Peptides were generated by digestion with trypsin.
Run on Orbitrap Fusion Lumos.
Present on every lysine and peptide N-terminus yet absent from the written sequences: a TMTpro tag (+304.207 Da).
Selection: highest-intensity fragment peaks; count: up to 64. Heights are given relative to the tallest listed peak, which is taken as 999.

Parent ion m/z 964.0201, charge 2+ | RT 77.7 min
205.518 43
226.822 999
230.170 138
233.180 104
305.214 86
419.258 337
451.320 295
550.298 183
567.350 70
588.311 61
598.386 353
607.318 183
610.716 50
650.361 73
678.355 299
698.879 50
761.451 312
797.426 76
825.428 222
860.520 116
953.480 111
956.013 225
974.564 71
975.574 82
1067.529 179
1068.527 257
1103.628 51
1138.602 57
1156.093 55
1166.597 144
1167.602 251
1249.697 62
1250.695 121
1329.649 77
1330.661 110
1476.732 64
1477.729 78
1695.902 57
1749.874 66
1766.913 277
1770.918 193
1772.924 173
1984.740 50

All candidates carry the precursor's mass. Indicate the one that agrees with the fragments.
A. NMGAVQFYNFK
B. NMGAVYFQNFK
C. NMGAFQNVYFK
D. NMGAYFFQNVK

Candidate C.

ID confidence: 99%
Fragment matches: 598.386 y2, 419.258 b1, 761.451 y3, 678.355 b4, 451.320 y1, 825.428 b5, 550.298 b2, 607.318 b3, 1067.529 b7, 1166.597 b8, 860.520 y4, 953.480 b6, 1330.661 b9 M+1, 305.214 intact tag, 975.574 y5 M+1, 1477.729 b10 M+1, 1329.649 b9, 797.426 a5, 650.361 a4, 974.564 y5, 1476.732 b10, 1249.697 y7, 1138.602 a8